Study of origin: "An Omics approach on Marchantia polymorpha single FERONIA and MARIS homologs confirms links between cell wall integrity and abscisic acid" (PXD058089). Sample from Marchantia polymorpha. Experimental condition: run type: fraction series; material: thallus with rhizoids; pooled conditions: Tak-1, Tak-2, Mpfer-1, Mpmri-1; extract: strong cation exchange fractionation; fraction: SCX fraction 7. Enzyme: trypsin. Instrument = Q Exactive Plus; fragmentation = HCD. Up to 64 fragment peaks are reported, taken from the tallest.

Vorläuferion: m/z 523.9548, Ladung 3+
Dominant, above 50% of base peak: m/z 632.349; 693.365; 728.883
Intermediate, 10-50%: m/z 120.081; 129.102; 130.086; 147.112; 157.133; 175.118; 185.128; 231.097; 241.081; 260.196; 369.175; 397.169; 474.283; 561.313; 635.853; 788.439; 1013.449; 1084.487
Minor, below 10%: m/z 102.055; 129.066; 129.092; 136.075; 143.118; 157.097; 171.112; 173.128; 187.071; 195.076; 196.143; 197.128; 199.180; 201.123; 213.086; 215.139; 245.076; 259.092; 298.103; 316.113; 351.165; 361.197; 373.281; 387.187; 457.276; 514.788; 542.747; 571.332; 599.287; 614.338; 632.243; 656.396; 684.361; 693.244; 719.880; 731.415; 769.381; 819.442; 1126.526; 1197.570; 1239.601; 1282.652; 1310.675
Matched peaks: 147.112 [y1 +K], 260.196 [y2 +L], 373.281 [y3 +I], 656.396 [y6 +PGE], 457.276 [y8(2+) +RT], 514.788 [y9(2+) +D], 571.332 [y10(2+) +L], 635.853 [y11(2+) +E], 693.365 [y12(2+) +D], 728.883 [y13(2+) +A], 185.128 [b2 +IA], 1197.570 [b11], 599.287 [b11(2+)], 129.102 [y1-H2O], 130.086 [y1-NH3], 684.361 [y12-H2O(2+)], 719.880 [y13-H2O(2+)], 157.133 [a2], 187.071 [int(AD)], 245.076 [int(DE)], 102.055 [Imm-E]
Plausible peptides:
1. IADELDRTPGEILK | 99%
Theoretical neutral mass: 1568.8410 Da; Error: +1.0 ppm; Cleavages seen: 10 of 13; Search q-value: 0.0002; Residues the ladder does not order: R7-T8, P9-E11
Likely co-fragmented peptide: EEGVASLWR/2 at m/z 523.77, with 175.118 [y1], 259.092 [b2], 316.113 [b3], 361.197 [y2], 474.283 [y3], 561.313 [y4], 632.349 [y5], 731.415 [y6], 788.439 [y7]